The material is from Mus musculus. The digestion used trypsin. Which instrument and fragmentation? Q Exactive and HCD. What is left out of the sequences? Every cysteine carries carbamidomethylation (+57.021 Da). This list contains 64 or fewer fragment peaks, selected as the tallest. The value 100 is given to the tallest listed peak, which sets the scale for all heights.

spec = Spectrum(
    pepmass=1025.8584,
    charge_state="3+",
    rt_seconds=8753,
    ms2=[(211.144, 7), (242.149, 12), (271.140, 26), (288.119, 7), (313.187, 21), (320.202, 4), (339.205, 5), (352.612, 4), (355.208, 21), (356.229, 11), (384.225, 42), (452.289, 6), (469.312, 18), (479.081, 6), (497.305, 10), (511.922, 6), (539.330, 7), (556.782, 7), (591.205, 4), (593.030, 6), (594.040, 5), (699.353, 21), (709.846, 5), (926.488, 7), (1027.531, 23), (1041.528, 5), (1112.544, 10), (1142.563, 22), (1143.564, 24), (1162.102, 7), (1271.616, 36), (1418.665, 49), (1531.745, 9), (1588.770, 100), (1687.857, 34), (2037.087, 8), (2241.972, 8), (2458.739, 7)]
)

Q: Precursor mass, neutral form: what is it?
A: (m/z − 1.00728) × 3 = 3074.553 Da.

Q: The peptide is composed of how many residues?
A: It has 29 residues.

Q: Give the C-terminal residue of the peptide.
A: K, lysine.

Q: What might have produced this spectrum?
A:
  AAIGALQEASEAYLVGLFEDTNLCAIHAK, probability 99%

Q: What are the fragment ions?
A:
  242.15 int. LQ
  288.12 int. EAS
  313.19 b4
  355.21 y3
  356.23 a5
  384.23 b5
  469.31 a6
  497.31 b6
  539.33 y5
  699.35 y6
  709.85 y12++
  926.49 y8
  1027.53 y9
  1041.53 b11
  1112.54 b12
  1142.56 y10
  1143.56 y10 isotope
  1271.62 y11
  1418.67 y12
  1531.75 y13
  1588.77 y14
  1687.86 y15